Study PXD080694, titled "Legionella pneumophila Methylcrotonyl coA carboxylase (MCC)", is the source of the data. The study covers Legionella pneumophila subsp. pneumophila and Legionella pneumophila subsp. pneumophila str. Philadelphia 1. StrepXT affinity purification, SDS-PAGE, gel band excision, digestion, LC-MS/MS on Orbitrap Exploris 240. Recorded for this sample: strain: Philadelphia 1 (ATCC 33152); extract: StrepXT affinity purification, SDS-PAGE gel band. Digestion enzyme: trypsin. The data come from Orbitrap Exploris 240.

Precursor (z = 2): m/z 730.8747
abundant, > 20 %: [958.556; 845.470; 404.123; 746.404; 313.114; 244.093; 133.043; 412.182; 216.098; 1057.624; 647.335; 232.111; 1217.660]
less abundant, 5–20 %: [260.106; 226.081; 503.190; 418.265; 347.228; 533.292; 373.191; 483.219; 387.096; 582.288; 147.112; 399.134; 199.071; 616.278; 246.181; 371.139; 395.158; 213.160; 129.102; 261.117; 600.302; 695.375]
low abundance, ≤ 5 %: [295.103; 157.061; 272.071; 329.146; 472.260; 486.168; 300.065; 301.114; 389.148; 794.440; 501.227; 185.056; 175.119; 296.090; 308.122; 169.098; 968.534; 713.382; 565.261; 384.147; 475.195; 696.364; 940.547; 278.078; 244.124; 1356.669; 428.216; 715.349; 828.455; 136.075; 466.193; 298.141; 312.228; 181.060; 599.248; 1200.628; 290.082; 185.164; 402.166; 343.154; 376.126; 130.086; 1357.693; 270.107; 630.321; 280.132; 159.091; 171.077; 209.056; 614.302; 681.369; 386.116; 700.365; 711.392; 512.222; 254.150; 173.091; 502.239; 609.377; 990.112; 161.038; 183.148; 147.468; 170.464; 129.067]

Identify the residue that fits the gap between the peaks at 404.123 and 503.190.
The residue matching the gap of 99.067 is valine (V), residue mass 99.068.

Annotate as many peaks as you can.
147.112 (y1 +K); 246.181 (y2 +V); 347.228 (y3 +T); 418.265 (y4 +A); 533.292 (y5 +D); 647.335 (y6 +N); 746.404 (y7 +V); 845.470 (y8 +V); 958.556 (y9 +I); 1057.624 (y10 +V); 1217.660 (y11 +C(+57.02)); 244.093 (b2 +NE); 404.123 (b3 +C(+57.02)); 503.190 (b4 +V); 616.278 (b5 +I); 715.349 (b6 +V); 129.102 (y1-H2O); 130.086 (y1-NH3); 940.547 (y9-H2O); 1200.628 (y11-NH3); 226.081 (b2-H2O); 386.116 (b3-H2O); 387.096 (b3-NH3); 486.168 (b4-NH3); 599.248 (b5-NH3); 216.098 (a2); 376.126 (a3); 475.195 (a4); 173.091 (AT internal); 185.164 (VI-CO internal); 213.160 (VI internal); 232.111 (C(+57.02)V-CO internal); 260.106 (C(+57.02)V internal); 272.071 (EC(+57.02)-H2O internal); 290.082 (EC(+57.02) internal); 301.114 (NDA internal); 312.228 (VIV internal); 329.146 (VND internal); 371.139 (EC(+57.02)V-H2O internal); 373.191 (C(+57.02)VI internal); 389.148 (EC(+57.02)V internal); 428.216 (VVND internal); 472.260 (C(+57.02)VIV internal); 133.043 (imm. C(cam))

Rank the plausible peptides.
NEC(+57.02)VIVVNDATVK [very high]